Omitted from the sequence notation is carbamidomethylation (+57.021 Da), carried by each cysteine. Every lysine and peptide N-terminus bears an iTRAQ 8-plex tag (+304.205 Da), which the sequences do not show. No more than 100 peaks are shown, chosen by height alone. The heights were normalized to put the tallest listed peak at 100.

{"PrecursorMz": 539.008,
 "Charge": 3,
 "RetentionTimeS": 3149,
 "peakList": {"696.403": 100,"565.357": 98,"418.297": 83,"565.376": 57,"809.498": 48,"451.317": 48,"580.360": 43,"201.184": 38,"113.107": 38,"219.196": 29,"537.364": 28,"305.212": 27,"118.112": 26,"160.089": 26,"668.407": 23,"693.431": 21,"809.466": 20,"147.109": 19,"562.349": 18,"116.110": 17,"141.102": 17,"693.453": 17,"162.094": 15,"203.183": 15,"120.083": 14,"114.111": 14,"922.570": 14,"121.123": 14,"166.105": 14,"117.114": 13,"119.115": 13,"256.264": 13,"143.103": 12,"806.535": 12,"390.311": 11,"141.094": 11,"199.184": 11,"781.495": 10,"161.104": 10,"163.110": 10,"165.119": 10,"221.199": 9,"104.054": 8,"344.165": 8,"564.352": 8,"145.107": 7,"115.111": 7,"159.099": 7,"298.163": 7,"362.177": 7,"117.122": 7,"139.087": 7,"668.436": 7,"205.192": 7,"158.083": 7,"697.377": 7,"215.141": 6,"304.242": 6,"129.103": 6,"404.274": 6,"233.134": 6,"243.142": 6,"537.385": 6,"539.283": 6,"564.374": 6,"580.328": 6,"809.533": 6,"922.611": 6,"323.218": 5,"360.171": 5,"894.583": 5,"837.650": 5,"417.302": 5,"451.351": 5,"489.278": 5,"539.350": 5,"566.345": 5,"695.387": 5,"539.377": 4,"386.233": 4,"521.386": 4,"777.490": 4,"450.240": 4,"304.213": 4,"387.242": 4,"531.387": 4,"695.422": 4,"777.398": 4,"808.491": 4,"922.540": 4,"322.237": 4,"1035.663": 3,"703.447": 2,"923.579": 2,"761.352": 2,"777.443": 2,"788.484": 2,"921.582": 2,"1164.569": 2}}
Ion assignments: 451.317 [y(1)], 580.360 [y(2)], 693.453 [y(3)], 806.535 [y(4)], 418.297 [b(1)], 565.357 [b(2)], 696.403 [b(3)], 809.498 [b(4)], 922.570 [b(5)], 1035.663 [b(6)], 562.349 [y(2)-H2O], 537.364 [a(2)], 668.407 [a(3)], 781.495 [a(4)], 894.583 [a(5)], 104.054 [imm M], 305.212 [cleaved tag], 113.107 [tag reporter], 114.111 [tag reporter], 115.111 [tag reporter], 116.110 [tag reporter], 117.114 [tag reporter], 117.122 [tag reporter], 118.112 [tag reporter], 119.115 [tag reporter], 121.123 [tag reporter], 923.579 [b(5) M+1]
Assignment: LFMLLLEK
Probability: 99%
Runners-up: n/a
Modifications: only the fixed ones | Matched intensity: 53% | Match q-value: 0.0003 | Protein match: DNA damage-binding protein 1 (Ddb1, Q3U1J4) | Protein positions: 280-287 | Protein's organism: Mus musculus | Observed mass: 1614.002 Da

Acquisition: The sample was prepared from Mus musculus. Experimental condition: material: cultured fibroblast cells; time: 24 h treatment; medium: DMEM with 10% fetal bovine serum; mixed in run: normal NIH-3T3 and Ras-transformed NIH-3T3 cells treated with vehicle (DMSO), geldanamycin, PU-H71 or pochoxime A. Proteins were subjected to digestion with trypsin. MS used: TripleTOF 5600.